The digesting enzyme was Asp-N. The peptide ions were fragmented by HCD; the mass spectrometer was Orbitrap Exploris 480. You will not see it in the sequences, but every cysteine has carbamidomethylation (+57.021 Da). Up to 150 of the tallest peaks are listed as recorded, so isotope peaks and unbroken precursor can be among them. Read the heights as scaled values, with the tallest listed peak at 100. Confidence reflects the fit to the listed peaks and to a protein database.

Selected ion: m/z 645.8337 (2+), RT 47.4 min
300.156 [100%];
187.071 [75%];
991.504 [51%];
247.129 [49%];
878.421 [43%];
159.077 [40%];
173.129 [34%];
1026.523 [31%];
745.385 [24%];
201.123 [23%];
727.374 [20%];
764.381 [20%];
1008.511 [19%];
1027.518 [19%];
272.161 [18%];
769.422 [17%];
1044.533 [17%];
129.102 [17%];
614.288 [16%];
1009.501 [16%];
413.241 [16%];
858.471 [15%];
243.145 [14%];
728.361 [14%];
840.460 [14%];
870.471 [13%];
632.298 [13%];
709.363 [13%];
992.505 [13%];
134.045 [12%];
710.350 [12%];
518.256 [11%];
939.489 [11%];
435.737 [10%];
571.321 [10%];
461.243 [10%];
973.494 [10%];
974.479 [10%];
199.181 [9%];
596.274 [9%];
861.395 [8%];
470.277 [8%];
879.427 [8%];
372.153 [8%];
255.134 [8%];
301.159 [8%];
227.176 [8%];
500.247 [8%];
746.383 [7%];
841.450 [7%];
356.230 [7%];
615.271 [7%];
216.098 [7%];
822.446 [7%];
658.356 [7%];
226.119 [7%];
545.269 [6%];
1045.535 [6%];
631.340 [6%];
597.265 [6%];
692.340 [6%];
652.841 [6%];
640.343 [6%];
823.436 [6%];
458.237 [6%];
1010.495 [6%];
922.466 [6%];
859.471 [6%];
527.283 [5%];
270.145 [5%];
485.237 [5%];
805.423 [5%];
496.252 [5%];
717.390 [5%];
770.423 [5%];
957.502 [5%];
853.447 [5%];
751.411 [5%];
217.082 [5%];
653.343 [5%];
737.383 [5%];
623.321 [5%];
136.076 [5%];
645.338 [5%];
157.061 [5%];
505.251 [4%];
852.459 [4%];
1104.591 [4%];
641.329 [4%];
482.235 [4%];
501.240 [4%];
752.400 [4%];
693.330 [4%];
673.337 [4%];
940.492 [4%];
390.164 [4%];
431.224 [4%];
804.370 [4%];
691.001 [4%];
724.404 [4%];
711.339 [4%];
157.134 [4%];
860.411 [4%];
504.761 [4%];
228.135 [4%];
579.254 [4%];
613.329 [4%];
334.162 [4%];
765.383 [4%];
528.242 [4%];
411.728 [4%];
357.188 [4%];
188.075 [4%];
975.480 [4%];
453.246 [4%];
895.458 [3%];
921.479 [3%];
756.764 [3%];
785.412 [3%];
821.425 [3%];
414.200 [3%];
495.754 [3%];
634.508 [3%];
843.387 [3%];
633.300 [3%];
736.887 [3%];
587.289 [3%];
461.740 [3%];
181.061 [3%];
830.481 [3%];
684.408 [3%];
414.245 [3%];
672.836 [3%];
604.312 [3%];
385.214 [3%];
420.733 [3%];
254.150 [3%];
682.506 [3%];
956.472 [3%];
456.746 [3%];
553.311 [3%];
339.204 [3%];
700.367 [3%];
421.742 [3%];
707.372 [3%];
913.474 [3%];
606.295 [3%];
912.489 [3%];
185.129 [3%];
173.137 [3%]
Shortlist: {"DAILNKNTSSID": "high, 99%"}
PTMs: none
Formula: C53H91N15O22
Calculated mass: 1289.6463 Da
Precursor mass error: +5.1 ppm
Share of listed intensity explained: 58%
Bonds covered: 9 of 11
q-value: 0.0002
Observed mass: 1289.653 Da
Order taken from the database: D1-A2, K6-N7
Fragment matches: 134.045 = y1; 157.134 = int. AI-CO; 159.077 = a2; 173.129 = int. SI-CO; 185.129 = int. AI; 187.071 = b2; 188.075 = b2 iso1; 199.181 = int. IL-CO; 201.123 = int. SI; 216.098 = int. NT; 227.176 = int. IL; 228.135 = int. LN; 243.145 = int. NK; 247.129 = y2; 272.161 = a3; 300.156 = b3; 301.159 = b3 iso1; 334.162 = y3; 356.230 = int. LNK; 357.188 = int. NKN; 385.214 = b7^2; 390.164 = int. NTSS; 413.241 = b4; 414.245 = b4 iso1; 431.224 = int. KNTS; 435.737 = b8^2; 458.237 = int. NKNT; 496.252 = y9^2; 527.283 = b5; 751.411 = b7-H2O; 752.400 = b7-NH3; 764.381 = y7; 765.383 = y7 iso1; 769.422 = b7; 770.423 = b7 iso1; 852.459 = b8-H2O; 853.447 = b8-NH3; 860.411 = y8-H2O; 861.395 = y8-NH3; 870.471 = b8; 878.421 = y8; 879.427 = y8 iso1; 939.489 = b9-H2O; 940.492 = b9-H2O iso1; 957.502 = b9; 973.494 = y9-H2O; 974.479 = y9-NH3; 975.480 = y9-NH3 iso1; 991.504 = y9; 992.505 = y9 iso1; 1026.523 = b10-H2O; 1027.518 = b10-H2O iso1; 1044.533 = b10; 1045.535 = b10 iso1; 1104.591 = y10